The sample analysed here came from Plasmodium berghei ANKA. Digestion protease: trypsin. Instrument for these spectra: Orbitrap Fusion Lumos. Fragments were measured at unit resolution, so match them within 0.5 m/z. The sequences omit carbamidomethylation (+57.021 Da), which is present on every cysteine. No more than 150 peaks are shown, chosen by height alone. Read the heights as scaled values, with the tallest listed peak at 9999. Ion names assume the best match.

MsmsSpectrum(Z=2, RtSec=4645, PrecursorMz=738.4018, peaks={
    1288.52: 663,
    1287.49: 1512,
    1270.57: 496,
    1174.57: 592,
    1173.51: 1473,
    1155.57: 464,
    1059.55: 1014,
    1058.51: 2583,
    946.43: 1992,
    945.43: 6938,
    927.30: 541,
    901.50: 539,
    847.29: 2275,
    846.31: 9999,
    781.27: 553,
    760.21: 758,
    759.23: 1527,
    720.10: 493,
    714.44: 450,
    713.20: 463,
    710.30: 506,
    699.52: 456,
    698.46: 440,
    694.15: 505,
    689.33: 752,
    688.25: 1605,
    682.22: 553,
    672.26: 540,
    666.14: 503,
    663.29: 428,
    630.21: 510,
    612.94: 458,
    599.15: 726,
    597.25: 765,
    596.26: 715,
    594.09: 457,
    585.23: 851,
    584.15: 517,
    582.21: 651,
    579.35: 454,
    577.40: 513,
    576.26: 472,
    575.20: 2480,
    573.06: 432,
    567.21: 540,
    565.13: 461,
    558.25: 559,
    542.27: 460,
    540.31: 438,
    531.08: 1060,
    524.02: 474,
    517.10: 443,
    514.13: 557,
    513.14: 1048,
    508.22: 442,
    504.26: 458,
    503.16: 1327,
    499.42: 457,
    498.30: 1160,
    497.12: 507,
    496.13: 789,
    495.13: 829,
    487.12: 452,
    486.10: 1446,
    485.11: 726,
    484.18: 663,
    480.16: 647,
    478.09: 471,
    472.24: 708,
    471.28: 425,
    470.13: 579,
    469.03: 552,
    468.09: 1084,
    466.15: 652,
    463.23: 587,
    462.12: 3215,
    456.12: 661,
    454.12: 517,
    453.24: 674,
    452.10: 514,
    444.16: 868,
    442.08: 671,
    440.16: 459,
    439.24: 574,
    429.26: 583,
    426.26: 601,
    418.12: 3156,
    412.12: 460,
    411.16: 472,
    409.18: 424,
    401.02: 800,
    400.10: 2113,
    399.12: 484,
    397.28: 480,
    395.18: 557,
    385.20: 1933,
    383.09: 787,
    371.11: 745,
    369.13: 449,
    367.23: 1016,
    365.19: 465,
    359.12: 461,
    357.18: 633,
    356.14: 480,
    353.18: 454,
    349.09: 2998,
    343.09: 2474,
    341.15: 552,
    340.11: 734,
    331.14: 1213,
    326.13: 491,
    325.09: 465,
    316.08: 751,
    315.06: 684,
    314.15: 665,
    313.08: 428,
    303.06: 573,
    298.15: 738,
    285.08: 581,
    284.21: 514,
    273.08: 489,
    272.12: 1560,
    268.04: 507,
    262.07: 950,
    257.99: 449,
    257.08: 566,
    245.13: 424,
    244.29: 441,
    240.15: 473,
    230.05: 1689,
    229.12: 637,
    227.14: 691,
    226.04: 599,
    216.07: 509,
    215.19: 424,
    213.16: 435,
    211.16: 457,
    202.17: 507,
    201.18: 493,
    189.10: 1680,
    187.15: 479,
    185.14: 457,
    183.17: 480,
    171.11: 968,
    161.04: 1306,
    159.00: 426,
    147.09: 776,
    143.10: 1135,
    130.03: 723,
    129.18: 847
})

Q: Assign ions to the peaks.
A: 846.31 [y8], 945.43 [y9], 462.12 [y4], 418.12 [b4], 349.09 [y3], 1058.51 [y10], 575.20 [y5], 847.29 [y8 isotope], 400.10 [b4-H2O], 946.43 [y9 isotope], 189.10 [b2], 688.25 [y6], 759.23 [y7], 1287.49 [y12], 1173.51 [y11], 503.16 [a5], 161.04 [a2], 531.08 [b5], 513.14 [b5-H2O], 1059.55 [y10 isotope], 262.07 [y2], 444.16 [y4-H2O], 689.33 [y6 isotope], 1288.52 [y12 isotope], 1174.57 [y11 isotope], 463.23 [y4 isotope], 285.08 [b3-H2O], 303.06 [b3], 630.21 [b6], 1270.57 [y12-NH3], 576.26 [y5 isotope], 1155.57 [y11-H2O]

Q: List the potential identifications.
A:
* STNDLVSALLLSDK, 0.99

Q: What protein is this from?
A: V-type proton ATPase subunit a (PBANKA_1223800, A0A509ANL4), residues 393 to 406.

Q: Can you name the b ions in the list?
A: b2, b3, b4, b5 and b6.

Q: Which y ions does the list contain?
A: y2, y3, y4, y5, y6, y7, y8, y9, y10, y11 and y12.